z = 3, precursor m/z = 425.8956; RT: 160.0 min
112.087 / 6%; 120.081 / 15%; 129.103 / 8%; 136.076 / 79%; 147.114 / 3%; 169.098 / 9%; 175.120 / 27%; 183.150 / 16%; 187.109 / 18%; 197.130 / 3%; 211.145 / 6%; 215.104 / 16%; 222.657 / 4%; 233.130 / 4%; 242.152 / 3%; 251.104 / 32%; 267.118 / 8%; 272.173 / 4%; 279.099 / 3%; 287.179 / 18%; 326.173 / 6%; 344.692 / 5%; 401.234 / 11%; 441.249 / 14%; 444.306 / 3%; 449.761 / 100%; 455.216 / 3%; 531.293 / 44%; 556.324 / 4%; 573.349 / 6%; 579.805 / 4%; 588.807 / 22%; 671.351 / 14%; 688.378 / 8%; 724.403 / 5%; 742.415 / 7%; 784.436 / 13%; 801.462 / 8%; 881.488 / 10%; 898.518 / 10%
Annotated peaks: 175.12 [y1]; 444.31 [y3]; 222.66 [y3++]; 573.35 [y4]; 287.18 [y4++]; 688.38 [y5]; 344.69 [y5++]; 801.46 [y6]; 401.23 [y6++]; 898.52 [y7]; 449.76 [y7++]; 531.29 [y8++]; 588.81 [y9++]; 215.10 [b2]; 556.32 [y4-NH3]; 671.35 [y5-NH3]; 784.44 [y6-NH3]; 881.49 [y7-NH3]; 441.25 [y7-NH3++]; 579.81 [y9-H2O++]; 187.11 [a2]; 183.15 [int PL-CO]; 211.15 [int PL]; 251.10 [int DY-CO]; 279.10 [int DY]; 326.17 [int PLD]; 455.22 [int PLDE]; 724.40 [int PLDELR]; 112.09 [immonium R-NH3]; 136.08 [immonium Y]
Matches: {"VDYPLDELRR": "very high"}
Modified residues: none
Monoisotopic mass: 1274.6619 Da
Precursor mass error: +2.4 ppm
Explained intensity: 89%
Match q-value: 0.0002

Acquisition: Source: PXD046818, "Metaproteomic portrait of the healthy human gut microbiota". Experimental condition: organism: human gut metagenome; material: feces; clinical group: healthy. The digestion used trypsin. Mass spectrometer: orbitrap. Fragmentation method: HCD.